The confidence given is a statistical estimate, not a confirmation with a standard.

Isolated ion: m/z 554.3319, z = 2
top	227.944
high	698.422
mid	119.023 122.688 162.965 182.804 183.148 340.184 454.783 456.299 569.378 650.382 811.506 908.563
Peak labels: 456.30 = y4, 569.38 = y5, 698.42 = y6, 811.51 = y7, 908.56 = y8, 454.78 = y8++
Likeliest peptide: AGAPLEIPIAR (prob. 99%)
PTMs: none
Chemical formula: C50H86N14O14
Precursor error: +4.0 ppm
Explained intensity: 40%

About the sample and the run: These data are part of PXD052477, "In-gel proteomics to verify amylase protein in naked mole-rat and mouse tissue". Species in the dataset: Mus musculus and Heterocephalus glaber. Peptides were produced with trypsin as the protease. Precursors were fragmented using HCD; instrument: Orbitrap Exploris 480.